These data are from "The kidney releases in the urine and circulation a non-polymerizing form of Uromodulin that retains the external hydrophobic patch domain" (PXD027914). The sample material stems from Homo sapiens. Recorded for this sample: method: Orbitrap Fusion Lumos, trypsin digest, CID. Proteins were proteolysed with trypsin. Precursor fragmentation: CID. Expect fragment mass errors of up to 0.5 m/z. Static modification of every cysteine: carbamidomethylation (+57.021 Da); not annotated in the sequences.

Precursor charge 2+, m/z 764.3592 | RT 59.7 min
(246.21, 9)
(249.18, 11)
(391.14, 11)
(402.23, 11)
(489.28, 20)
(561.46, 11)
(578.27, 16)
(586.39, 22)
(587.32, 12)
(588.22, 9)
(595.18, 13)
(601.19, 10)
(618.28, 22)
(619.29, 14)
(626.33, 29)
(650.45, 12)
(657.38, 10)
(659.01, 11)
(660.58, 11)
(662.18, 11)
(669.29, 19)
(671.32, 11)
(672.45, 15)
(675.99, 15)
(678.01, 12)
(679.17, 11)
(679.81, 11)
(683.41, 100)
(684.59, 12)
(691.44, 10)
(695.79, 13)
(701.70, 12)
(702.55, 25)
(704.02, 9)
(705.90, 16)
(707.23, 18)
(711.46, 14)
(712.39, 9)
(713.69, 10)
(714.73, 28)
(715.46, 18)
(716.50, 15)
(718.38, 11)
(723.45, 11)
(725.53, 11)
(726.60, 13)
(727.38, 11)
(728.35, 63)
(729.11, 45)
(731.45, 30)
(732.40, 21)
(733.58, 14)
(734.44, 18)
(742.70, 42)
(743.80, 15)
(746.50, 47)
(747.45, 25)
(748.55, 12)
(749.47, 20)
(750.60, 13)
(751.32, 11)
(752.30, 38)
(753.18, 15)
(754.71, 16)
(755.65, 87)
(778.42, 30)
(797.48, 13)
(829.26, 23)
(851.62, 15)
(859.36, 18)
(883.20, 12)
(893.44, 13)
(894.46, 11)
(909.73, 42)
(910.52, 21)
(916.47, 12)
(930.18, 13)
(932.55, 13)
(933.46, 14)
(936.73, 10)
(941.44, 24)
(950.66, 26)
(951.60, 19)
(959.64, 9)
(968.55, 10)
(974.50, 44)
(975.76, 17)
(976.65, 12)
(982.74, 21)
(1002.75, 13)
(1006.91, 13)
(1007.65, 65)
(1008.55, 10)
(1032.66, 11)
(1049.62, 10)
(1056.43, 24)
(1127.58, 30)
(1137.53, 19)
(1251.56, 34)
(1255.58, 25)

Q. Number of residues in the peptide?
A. The peptide is 12 residues long.

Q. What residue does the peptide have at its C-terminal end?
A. R, that is, arginine.

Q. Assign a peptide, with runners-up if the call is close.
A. YINYDQLEENAR
Posterior probability: 99%

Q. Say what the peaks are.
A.
246.21 y2
249.18 a2
391.14 b3
489.28 y4
618.28 y5
669.29 b5
731.45 y6
755.65 parent-18^2+
797.48 b6
859.36 y7
893.44 b7-17
974.50 y8
1137.53 y9
1251.56 y10